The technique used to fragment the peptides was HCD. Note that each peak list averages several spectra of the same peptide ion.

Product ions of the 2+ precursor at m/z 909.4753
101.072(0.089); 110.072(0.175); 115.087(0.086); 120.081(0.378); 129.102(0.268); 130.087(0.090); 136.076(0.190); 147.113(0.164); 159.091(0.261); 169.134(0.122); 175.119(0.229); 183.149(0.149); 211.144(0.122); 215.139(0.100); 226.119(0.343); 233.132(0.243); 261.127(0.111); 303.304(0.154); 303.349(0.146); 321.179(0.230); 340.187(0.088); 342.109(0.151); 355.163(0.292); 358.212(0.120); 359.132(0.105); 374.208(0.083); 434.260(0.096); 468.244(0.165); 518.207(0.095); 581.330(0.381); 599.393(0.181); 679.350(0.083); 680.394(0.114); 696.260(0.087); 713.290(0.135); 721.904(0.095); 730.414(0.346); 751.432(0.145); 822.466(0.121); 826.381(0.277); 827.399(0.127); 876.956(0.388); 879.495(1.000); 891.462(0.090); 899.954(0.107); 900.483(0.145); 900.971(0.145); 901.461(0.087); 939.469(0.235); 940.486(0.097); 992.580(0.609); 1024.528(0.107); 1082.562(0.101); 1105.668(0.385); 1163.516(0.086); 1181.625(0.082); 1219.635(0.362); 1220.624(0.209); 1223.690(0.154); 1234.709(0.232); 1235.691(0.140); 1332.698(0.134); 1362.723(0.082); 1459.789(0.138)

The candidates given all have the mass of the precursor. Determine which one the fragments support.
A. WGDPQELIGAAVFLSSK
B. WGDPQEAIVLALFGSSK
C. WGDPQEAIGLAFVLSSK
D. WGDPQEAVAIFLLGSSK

Option A. b and y ions that find a matching peak: 18 for A, 10 for B, 12 for C and 10 for D.

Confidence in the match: very strong
Marked peaks: 147.113 -> y1, 321.179 -> y3, 434.260 -> y4, 581.330 -> y5, 680.394 -> y6, 751.432 -> y7, 822.466 -> y8, 879.495 -> y9, 992.580 -> y10, 1105.668 -> y11, 1234.709 -> y12, 1362.723 -> y13, 1459.789 -> y14, 730.414 -> y14²⁺, 359.132 -> b3, 713.290 -> b6, 826.381 -> b7, 939.469 -> b8, 129.102 -> y1-H2O, 130.087 -> y1-NH3, 721.904 -> y14-NH3²⁺, 696.260 -> b6-NH3, 1219.635 -> b12-H2O, 1220.624 -> b12-NH3, 900.483 -> p-H2O²⁺, 900.971 -> p-NH3²⁺, 226.119 -> int(PQ), 355.163 -> int(PQE), 468.244 -> int(PQEL), 101.072 -> imm(Q), 120.081 -> imm(F), 159.091 -> imm(W), 901.461 -> p-NH3²⁺ iso1, 940.486 -> b8 iso1